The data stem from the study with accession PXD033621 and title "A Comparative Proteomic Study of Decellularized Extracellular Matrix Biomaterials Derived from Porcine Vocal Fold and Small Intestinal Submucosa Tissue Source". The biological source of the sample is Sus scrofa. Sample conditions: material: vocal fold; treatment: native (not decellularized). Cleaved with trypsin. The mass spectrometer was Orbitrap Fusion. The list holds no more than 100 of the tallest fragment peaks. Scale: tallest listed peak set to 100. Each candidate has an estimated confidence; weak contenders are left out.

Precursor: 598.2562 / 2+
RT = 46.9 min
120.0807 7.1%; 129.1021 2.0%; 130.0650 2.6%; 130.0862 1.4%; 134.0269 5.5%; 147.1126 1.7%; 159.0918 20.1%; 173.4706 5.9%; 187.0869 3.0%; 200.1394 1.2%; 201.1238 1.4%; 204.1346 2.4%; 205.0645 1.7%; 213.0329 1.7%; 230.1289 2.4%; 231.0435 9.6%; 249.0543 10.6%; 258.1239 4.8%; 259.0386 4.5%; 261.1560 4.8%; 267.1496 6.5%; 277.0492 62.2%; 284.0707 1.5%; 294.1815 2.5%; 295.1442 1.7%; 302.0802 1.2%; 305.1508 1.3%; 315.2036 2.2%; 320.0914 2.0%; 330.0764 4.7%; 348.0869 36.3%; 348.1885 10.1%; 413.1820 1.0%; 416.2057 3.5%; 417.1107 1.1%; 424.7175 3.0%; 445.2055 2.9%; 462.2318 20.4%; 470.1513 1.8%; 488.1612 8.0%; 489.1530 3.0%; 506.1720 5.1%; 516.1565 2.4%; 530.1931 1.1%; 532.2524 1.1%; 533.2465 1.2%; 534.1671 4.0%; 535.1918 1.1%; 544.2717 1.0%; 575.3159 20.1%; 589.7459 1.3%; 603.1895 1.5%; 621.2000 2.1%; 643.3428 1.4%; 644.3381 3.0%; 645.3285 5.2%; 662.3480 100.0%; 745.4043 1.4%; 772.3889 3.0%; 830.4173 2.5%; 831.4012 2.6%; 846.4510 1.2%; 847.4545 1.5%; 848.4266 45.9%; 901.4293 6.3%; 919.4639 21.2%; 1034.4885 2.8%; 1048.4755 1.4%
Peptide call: C[Carboxymethyl]DAWSINSGGK 99%
Formula: C49H74N14O19S; Calculated monoisotopic mass: 1194.4975 Da; Explained intensity: 82%; Cleavages seen: 10 of 10
Fragment assignments:
147.1126  y1
204.1346  y2
261.1560  y3
348.1885  y4
462.2318  y5
575.3159  y6
662.3480  y7
848.4266  y8
424.7175  y8^2
919.4639  y9
1034.4885  y10
277.0492  b2
348.0869  b3
534.1671  b4
621.2000  b5
129.1021  y1-H2O
130.0862  y1-NH3
445.2055  y5-NH3
644.3381  y7-H2O
830.4173  y8-H2O
831.4012  y8-NH3
416.2057  y8-NH3^2
259.0386  b2-H2O
330.0764  b3-H2O
516.1565  b4-H2O
603.1895  b5-H2O
134.0269  a1
249.0543  a2
320.0914  a3
506.1720  a4
589.7459  precursor-NH3^2
201.1238  internal-SI
230.1289  internal-AW-CO
258.1239  internal-AW
159.0918  Imm-W